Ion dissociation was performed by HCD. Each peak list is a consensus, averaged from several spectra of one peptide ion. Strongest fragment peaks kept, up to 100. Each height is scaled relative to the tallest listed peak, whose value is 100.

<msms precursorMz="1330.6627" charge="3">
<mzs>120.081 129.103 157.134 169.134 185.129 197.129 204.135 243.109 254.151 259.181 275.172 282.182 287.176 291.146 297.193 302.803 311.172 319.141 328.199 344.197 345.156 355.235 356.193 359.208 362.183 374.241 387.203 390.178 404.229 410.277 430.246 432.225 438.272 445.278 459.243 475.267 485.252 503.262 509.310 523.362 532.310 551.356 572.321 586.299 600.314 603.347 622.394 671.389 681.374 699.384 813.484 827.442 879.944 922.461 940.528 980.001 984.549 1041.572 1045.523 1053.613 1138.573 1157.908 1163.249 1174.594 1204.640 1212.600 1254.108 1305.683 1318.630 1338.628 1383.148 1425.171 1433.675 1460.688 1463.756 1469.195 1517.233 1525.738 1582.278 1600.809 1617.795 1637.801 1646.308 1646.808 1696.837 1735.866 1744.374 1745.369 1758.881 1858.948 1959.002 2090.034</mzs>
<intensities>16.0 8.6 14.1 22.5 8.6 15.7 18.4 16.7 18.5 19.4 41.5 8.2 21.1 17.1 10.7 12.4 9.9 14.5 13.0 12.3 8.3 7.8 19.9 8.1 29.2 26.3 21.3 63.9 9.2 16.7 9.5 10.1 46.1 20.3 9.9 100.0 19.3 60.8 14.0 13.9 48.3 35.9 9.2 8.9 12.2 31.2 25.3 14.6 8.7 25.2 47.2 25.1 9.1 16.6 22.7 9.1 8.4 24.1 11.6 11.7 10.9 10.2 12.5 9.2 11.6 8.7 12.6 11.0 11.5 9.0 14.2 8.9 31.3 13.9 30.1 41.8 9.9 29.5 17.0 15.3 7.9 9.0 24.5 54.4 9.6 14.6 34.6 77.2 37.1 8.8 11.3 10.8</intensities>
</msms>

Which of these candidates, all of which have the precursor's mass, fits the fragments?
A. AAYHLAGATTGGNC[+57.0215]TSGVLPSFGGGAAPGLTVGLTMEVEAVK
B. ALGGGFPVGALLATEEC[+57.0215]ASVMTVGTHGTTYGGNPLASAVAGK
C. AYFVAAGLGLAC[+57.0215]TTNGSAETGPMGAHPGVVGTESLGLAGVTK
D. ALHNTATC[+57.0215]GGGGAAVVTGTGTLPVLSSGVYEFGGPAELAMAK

ALGGGFPVGALLATEEC[+57.0215]ASVMTVGTHGTTYGGNPLASAVAGK, labeled B. Matched b and y ion counts: 1 for A, 38 for B, 0 for C and 3 for D.

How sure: 0.99
Peak labels: 120.081 -> imm(F) | 129.103 -> y1-18 | 157.134 -> a2 | 169.134 -> int. PV-28 | 185.129 -> b2 | 197.129 -> int. PV | 204.135 -> y2 | 254.151 -> int. PVG | 275.172 -> y3 | 282.182 -> int. PLA | 319.141 -> int. GGGF | 328.199 -> a5 | 344.197 -> int. FPV | 355.235 -> int. GALL | 356.193 -> b5 | 374.241 -> y4 | 438.272 -> int. PVGAL | 445.278 -> y5 | 475.267 -> a6 | 485.252 -> b6-18 | 503.262 -> b6 | 532.310 -> y6 | 551.356 -> int. PVGALL | 572.321 -> a7 | 600.314 -> b7 | 603.347 -> y7 | 671.389 -> a8 | 681.374 -> b8-18 | 699.384 -> b8 | 813.484 -> y9 | 827.442 -> b10 | 879.944 -> y19^2 | 940.528 -> b11 | 980.001 -> y21^2 | 984.549 -> y11 | 1041.572 -> y12 | 1045.523 -> y22^2 | 1053.613 -> b12 | 1138.573 -> y24^2 | 1204.640 -> y13 | 1254.108 -> y26^2 | 1305.683 -> y14 | 1318.630 -> y27^2 | 1383.148 -> y28^2 | 1425.171 -> y29-17^2 | 1433.675 -> y29^2 | 1460.688 -> y30-17^2 | 1463.756 -> y16 | 1469.195 -> y30^2 | 1517.233 -> y31-17^2 | 1525.738 -> y31^2 | 1582.278 -> y32^2 | 1600.809 -> y17 | 1617.795 -> y33^2 | 1646.308 -> y34^2 | 1646.808 -> y34^2 M+1 | 1696.837 -> b18-18 | 1735.866 -> y36-17^2 | 1744.374 -> y36^2 | 1758.881 -> y19 | 1959.002 -> y21 | 2090.034 -> y22